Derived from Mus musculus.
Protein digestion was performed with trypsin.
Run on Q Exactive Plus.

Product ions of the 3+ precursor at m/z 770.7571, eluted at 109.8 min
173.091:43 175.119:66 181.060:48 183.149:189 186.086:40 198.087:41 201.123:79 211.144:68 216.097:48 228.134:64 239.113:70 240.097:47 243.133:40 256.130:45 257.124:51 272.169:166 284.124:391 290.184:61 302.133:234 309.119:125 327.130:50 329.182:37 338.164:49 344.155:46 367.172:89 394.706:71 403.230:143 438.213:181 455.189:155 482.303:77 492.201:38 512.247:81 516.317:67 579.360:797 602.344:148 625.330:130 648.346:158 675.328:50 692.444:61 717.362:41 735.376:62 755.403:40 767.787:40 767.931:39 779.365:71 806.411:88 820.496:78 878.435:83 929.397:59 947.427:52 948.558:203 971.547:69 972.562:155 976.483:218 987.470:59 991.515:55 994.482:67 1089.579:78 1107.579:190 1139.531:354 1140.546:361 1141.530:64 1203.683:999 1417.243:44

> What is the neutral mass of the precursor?
2309.249 Da [(m/z − 1.00728) × 3].

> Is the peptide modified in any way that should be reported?
No reportable modification.

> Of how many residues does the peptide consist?
Its length is 23 residues.

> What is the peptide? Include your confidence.
THQAPISASTLPGTGAQLPPLPR 0.99

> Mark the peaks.
175.119: y1, 272.169: y2, 482.303: y4, 579.360: y5, 290.184: y5 2+, 692.444: y6, 820.496: y7, 948.558: y9, 1203.683: y12, 602.344: y12 2+, 972.562: y20 2+, 239.113: b2, 367.172: b3, 438.213: b4, 648.346: b6, 735.376: b7, 806.411: b8, 994.482: b10, 1107.579: b11, 717.362: b7-H2O, 394.706: b8-H2O 2+, 976.483: b10-H2O, 1089.579: b11-H2O, 183.149: PI-CO internal, 198.087: GTG-H2O internal, 201.123: IS internal, 211.144: PI internal, 216.097: GTG internal, 256.130: PGT internal, 257.124: GAQ internal, 512.247: PGTGAQ internal

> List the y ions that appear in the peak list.
y1, y2, y4, y5, y6, y7, y9, y12 and y20.

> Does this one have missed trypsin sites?
None present.